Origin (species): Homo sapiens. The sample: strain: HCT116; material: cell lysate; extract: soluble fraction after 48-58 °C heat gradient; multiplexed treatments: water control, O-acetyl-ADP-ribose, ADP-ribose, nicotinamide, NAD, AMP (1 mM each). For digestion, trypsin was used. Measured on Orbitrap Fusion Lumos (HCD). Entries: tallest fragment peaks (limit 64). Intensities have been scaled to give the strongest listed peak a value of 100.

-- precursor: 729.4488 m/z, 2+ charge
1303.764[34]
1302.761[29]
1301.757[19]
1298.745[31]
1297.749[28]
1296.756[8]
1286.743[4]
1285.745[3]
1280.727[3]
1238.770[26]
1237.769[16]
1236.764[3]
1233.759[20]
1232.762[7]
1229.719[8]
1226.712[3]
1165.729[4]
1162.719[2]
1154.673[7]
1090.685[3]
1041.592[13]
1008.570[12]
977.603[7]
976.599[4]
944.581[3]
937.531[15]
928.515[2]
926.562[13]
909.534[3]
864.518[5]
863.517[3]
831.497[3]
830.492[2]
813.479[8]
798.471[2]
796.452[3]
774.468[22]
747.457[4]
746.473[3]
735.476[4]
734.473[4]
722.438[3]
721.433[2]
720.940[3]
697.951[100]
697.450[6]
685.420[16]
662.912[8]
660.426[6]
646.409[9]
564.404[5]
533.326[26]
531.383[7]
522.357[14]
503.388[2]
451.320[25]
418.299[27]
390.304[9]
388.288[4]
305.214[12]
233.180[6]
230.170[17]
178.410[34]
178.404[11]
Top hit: (+304.21)-LLESLM(+15.99)K(+304.21), probability 85%
Mods: a TMTpro tag on the N-terminus, oxidation on M6 and a TMTpro tag on K7
Theoretical neutral mass: 1456.8820 Da
Error: +0.7 ppm
Explained intensity: 15%
Bonds covered: 5 of 6
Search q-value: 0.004
Source protein: Metabotropic glutamate receptor 5 (GRM5, P41594)
Protein's organism: Homo sapiens
Precursor neutral mass: 1456.883 Da
Residues whose order the peaks leave open: L5-M6
Annotation: y1 = 451.32; y4 = 798.47; b1 = 418.30; b2 = 531.38; b3 = 660.43; b4 = 747.46; y4-CH4SO = 734.47; y5-CH4SO = 863.52; y6-CH4SO = 976.60; a1 = 390.30; a2 = 503.39; parent-CH4SO 2+ = 697.45; parent-NH3 2+ = 720.94; tag ion = 305.21